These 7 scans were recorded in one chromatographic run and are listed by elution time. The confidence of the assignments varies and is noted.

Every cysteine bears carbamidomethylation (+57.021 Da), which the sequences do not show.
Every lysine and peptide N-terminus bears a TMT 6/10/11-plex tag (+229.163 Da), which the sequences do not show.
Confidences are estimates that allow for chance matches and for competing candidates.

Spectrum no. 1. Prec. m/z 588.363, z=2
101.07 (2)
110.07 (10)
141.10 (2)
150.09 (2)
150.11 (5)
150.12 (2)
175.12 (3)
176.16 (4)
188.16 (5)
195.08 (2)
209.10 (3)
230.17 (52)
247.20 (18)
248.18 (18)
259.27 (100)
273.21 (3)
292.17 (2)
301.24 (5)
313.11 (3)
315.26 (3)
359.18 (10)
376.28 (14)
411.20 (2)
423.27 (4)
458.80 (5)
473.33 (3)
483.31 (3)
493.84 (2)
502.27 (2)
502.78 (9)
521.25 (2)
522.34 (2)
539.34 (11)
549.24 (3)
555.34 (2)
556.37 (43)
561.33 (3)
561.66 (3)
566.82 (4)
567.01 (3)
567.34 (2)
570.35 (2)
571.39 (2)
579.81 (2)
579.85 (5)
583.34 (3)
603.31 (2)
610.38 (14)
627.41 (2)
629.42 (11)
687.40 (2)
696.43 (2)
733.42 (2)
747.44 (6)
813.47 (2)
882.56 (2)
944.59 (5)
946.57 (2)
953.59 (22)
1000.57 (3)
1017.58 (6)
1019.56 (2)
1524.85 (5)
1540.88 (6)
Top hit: not identified

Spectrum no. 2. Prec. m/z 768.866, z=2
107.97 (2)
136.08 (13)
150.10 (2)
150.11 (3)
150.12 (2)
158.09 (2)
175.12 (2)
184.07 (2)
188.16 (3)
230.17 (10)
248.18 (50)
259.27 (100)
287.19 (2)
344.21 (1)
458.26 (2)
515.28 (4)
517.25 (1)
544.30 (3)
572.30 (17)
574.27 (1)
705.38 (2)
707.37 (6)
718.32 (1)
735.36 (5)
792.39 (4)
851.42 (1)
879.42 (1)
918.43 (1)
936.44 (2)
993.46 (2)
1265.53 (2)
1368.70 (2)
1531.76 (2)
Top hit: no peptide assigned

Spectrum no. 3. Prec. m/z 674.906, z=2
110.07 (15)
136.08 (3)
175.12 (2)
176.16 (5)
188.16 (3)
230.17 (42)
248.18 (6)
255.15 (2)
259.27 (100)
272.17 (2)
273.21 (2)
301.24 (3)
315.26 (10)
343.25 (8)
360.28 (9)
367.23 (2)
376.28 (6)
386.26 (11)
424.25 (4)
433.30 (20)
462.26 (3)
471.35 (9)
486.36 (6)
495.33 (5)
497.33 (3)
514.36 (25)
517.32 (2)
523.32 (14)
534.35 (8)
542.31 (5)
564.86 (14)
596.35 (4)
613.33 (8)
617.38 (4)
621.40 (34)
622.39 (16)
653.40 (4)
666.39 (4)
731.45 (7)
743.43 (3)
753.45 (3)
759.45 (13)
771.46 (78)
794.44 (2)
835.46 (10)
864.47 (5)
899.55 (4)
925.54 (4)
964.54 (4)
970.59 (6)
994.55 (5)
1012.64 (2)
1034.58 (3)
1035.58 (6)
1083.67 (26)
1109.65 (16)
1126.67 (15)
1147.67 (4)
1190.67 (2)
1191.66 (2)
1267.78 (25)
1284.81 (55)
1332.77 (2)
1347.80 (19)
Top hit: RVNQVM[Oxidation]K
Confidence: 15%
Could also be: LITEETGK (confidence 10%); something else (confidence 75%)
Peak identities for the leading candidate:
110.07 (15) [?]
136.08 (3) [?]
175.12 (2) [?]
176.16 (5) [?]
188.16 (3) [?]
230.17 (42) [intact tag]
248.18 (6) [?]
255.15 (2) [?]
259.27 (100) [?]
272.17 (2) [?]
273.21 (2) [?]
301.24 (3) [?]
315.26 (10) [?]
343.25 (8) [?]
360.28 (9) [?]
367.23 (2) [?]
376.28 (6) [y1]
386.26 (11) [?]
424.25 (4) [?]
433.30 (20) [?]
462.26 (3) [?]
471.35 (9) [?]
486.36 (6) [?]
495.33 (5) [?]
497.33 (3) [?]
514.36 (25) [?]
517.32 (2) [?]
523.32 (14) [y2]
534.35 (8) [?]
542.31 (5) [?]
564.86 (14) [?]
596.35 (4) [?]
613.33 (8) [?]
617.38 (4) [?]
621.40 (34) [?]
622.39 (16) [y3]
653.40 (4) [?]
666.39 (4) [parent-NH3++]
731.45 (7) [?]
743.43 (3) [?]
753.45 (3) [?]
759.45 (13) [?]
771.46 (78) [?]
794.44 (2) [?]
835.46 (10) [?]
864.47 (5) [y5]
899.55 (4) [y6-CH4SO]
925.54 (4) [?]
964.54 (4) [?]
970.59 (6) [?]
994.55 (5) [?]
1012.64 (2) [?]
1034.58 (3) [?]
1035.58 (6) [?]
1083.67 (26) [?]
1109.65 (16) [?]
1126.67 (15) [?]
1147.67 (4) [?]
1190.67 (2) [?]
1191.66 (2) [?]
1267.78 (25) [?]
1284.81 (55) [?]
1332.77 (2) [?]
1347.80 (19) [?]

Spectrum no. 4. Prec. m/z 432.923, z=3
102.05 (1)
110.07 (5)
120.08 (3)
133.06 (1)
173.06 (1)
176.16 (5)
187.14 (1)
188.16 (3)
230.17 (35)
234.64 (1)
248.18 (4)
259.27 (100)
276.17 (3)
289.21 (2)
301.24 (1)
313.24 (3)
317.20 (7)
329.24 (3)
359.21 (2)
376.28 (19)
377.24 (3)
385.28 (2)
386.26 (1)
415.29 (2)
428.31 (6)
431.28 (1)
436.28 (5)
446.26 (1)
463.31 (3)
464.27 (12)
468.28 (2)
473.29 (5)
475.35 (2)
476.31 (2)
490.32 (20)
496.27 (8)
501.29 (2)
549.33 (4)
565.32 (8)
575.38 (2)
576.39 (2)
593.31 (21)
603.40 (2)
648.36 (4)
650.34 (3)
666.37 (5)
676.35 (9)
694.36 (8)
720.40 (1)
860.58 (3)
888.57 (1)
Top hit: SFETLNK
Confidence: 95%
PTMs: only the fixed ones; Matched intensity: 46%
Peak identities:
102.05 (1) [imm(E)]
110.07 (5) [?]
120.08 (3) [imm(F)]
133.06 (1) [?]
173.06 (1) [?]
176.16 (5) [?]
187.14 (1) [?]
188.16 (3) [?]
230.17 (35) [intact tag]
234.64 (1) [?]
248.18 (4) [?]
259.27 (100) [?]
276.17 (3) [?]
289.21 (2) [a1]
301.24 (1) [?]
313.24 (3) [?]
317.20 (7) [b1]
329.24 (3) [?]
359.21 (2) [?]
376.28 (19) [y1]
377.24 (3) [?]
385.28 (2) [?]
386.26 (1) [?]
415.29 (2) [?]
428.31 (6) [?]
431.28 (1) [?]
436.28 (5) [a2]
446.26 (1) [b2-H2O]
463.31 (3) [?]
464.27 (12) [b2]
468.28 (2) [?]
473.29 (5) [y2-NH3]
475.35 (2) [?]
476.31 (2) [?]
490.32 (20) [y2]
496.27 (8) [?]
501.29 (2) [?]
549.33 (4) [?]
565.32 (8) [a3]
575.38 (2) [?]
576.39 (2) [?]
593.31 (21) [b3]
603.40 (2) [y3]
648.36 (4) [?]
650.34 (3) [?]
666.37 (5) [a4]
676.35 (9) [b4-H2O]
694.36 (8) [b4]
720.40 (1) [?]
860.58 (3) [?]
888.57 (1) [?]

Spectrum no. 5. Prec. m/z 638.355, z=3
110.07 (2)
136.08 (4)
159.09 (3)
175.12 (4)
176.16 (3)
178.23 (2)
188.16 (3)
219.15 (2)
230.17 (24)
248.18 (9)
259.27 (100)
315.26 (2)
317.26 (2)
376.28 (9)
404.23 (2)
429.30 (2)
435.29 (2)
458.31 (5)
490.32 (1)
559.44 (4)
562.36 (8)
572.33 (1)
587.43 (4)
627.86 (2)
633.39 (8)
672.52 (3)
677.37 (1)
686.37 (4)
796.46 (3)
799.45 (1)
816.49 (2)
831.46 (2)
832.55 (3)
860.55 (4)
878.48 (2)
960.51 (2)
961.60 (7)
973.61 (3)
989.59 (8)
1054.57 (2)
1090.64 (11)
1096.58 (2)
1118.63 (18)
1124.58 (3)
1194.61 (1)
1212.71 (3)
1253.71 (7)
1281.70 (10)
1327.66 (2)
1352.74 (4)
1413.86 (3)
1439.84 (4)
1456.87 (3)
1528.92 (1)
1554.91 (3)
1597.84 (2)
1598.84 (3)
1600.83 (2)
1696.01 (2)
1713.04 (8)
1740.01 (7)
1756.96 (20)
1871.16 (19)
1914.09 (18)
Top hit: no reliable match
A peptide near this m/z would explain some peaks: KLCEEYAWK [z=3] - 376.28 y1, 562.36 y2, 633.39 y3, 796.46 y4, 860.55 b3, 1118.63 b5, 1281.70 b6, 1327.66 y8

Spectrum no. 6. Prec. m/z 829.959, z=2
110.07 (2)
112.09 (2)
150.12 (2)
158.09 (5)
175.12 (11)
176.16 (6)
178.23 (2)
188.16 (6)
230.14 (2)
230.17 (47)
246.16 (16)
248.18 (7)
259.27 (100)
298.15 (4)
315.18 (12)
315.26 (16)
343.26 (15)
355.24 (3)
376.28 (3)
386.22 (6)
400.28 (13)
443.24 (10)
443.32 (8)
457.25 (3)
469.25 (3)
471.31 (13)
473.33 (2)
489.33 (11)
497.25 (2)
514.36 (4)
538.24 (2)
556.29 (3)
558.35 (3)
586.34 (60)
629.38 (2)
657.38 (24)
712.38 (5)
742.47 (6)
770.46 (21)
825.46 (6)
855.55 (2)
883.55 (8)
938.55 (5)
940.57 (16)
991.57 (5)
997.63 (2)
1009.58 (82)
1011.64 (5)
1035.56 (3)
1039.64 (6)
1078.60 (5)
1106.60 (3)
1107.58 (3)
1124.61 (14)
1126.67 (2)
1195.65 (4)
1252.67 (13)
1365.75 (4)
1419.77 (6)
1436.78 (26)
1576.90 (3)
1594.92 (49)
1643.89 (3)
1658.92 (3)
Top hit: unknown

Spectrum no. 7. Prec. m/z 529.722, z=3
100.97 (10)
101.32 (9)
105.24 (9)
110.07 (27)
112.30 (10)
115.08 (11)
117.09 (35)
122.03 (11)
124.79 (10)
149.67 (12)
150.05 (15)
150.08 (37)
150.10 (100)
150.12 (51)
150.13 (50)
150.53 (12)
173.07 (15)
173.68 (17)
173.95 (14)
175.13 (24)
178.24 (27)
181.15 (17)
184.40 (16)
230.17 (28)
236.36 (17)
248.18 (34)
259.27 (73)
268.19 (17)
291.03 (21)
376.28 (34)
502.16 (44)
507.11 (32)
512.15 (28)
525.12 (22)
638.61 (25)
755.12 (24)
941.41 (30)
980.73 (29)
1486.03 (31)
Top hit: no peptide assigned

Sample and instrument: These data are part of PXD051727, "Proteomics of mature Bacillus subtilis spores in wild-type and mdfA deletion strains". The analysed material came from Bacillus subtilis PY79. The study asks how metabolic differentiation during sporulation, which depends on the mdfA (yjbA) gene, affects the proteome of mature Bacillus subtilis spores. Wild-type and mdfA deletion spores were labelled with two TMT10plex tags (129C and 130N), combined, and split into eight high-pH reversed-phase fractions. The sample: strain: PY79; material: mature spores; extract: high pH reversed-phase peptide fraction; fraction: 5. Proteolysis: trypsin. Data acquired on Orbitrap Fusion.